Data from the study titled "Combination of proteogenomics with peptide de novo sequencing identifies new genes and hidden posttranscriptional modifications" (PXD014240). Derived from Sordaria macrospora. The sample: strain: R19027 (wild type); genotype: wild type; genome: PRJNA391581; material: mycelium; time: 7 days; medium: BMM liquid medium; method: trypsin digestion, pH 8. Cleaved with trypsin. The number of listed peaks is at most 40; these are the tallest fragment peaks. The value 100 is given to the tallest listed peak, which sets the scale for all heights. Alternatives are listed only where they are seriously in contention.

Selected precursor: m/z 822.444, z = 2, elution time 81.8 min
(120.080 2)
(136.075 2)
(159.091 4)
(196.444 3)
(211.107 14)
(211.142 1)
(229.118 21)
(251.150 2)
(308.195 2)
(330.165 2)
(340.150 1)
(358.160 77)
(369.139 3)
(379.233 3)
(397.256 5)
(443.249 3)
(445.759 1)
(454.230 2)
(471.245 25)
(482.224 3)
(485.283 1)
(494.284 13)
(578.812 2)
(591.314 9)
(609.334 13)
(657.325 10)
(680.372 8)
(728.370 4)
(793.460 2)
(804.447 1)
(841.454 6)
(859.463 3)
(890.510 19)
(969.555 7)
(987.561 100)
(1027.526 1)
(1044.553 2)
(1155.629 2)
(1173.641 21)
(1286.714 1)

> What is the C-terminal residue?
That is lysine (K).

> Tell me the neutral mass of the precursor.
Taking the proton mass 1.00728 off the m/z and then multiplying by 2 gives 1642.873 Da.

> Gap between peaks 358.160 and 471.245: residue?
Taking the difference yields 113.085, in agreement with leucine or isoleucine (L/I), residue mass 113.084.

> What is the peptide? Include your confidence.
{"[+42.0106]-SVEIWPPIAPDHLK": 0.99}

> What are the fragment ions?
* 159.091 = imm. W
* 211.107 = b_2-H2O
* 211.142 = internal-PI
* 229.118 = b_2
* 251.150 = internal-HL
* 308.195 = internal-PPI
* 330.165 = a_3
* 340.150 = b_3-H2O
* 358.160 = b_3
* 379.233 = internal-PPIA
* 397.256 = y_3
* 443.249 = a_4
* 445.759 = y_8++
* 471.245 = b_4
* 485.283 = y_9-H2O++
* 494.284 = y_9++
* 578.812 = y_10-NH3++
* 591.314 = internal-PPIAPD
* 609.334 = y_5
* 657.325 = b_5
* 680.372 = y_6
* 793.460 = y_7
* 890.510 = y_8
* 969.555 = y_9-H2O
* 987.561 = y_9
* 1155.629 = y_10-H2O
* 1173.641 = y_10
* 1286.714 = y_11